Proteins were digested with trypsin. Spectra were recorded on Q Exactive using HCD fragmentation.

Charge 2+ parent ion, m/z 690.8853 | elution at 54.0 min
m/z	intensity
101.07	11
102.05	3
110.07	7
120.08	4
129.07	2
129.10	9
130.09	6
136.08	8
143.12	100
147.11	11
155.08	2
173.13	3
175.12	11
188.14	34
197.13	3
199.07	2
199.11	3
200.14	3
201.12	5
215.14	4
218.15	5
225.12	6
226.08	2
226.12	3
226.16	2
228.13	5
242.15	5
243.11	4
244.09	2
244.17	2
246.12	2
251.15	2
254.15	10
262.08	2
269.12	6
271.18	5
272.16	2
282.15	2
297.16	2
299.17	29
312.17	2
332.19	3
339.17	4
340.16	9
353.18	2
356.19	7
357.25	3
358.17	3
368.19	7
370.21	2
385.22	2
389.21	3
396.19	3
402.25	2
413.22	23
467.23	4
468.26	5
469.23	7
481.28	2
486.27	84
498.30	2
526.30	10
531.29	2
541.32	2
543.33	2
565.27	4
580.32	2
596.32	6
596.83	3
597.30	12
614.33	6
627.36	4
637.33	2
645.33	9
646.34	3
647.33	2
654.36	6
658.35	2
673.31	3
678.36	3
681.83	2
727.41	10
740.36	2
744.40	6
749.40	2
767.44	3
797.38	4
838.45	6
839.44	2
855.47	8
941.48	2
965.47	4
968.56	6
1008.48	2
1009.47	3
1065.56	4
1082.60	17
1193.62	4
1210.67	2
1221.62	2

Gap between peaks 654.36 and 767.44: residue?
The peaks are 113.08 apart, matching leucine or isoleucine (L/I) with residue mass 113.08.

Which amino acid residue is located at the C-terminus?
K, that is, lysine.

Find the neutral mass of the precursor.
In daltons, 1379.756, from (m/z − 1.00728) × 2.

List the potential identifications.
  [Carbamidomethyl]-LQNLQLQPGNAK, probability 85%

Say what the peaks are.
Imm-Q (101.07) | y1-H2O (129.10) | y1-NH3 (130.09) | a1 (143.12) | y1 (147.11) | internal-PG (155.08) | y2-H2O (200.14) | y2-NH3 (201.12) | y2 (218.15) | internal-QP (226.12) | internal-NL (228.13) | internal-LQ (242.15) | internal-QN (243.11) | internal-PGN (269.12) | a2 (271.18) | b2-NH3 (282.15) | b2 (299.17) | y3 (332.19) | internal-PGNA (340.16) | internal-QNL (356.19) | internal-QLQ (370.21) | a3 (385.22) | y4 (389.21) | b3-NH3 (396.19) | b3 (413.22) | y5 (486.27) | a4 (498.30) | b4 (526.30) | y6-NH3 (597.30) | y6 (614.33) | b5-NH3 (637.33) | b5 (654.36) | y7 (727.41) | b6 (767.44) | y8-NH3 (838.45) | y8 (855.47) | y9 (968.56) | y10-NH3 (1065.56) | y10 (1082.60) | y11-NH3 (1193.62) | y11 (1210.67)

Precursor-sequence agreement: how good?
Error in ppm: +2.8 (calculated m/z 690.8833).